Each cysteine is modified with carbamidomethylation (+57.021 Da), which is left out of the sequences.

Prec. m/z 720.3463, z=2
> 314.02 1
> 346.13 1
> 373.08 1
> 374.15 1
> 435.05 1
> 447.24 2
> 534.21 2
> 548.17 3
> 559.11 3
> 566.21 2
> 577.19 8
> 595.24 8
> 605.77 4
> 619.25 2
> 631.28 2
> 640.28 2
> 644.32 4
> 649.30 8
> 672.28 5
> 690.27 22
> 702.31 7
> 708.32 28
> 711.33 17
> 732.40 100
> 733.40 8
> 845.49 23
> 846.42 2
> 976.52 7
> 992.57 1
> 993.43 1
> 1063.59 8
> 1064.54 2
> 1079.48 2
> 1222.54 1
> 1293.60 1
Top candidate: AASM(+15.99)SMIPTSTGAAK [moderate] or AASMSM(+15.99)IPTSTGAAK [very low]
The peaks do not settle the modification site.
Measured neutral mass: 1438.678 Da
Fragment ions, taking the likeliest candidate: 447.24: y5; 577.19: b6-H2O; 595.24: b6; 605.77: y12^2+; 640.28: y13-H2O^2+; 649.30: y13^2+; 690.27: b7-H2O; 708.32: b7; 711.33: precursor-H2O^2+; 732.40: y8; 733.40: y8 iso1; 845.49: y9; 846.42: y9 iso1; 976.52: y10; 1063.59: y11; 1064.54: y11 iso1; 1222.54: b13; 1293.60: b14

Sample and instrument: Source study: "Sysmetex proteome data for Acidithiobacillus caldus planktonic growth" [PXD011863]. Source species: Acidithiobacillus caldus. Recorded for this sample: material: planktonic cells. Cleaved with trypsin. Instrument for these spectra: LTQ Orbitrap Elite. Fragment masses are of low resolution, good to about 0.5 m/z.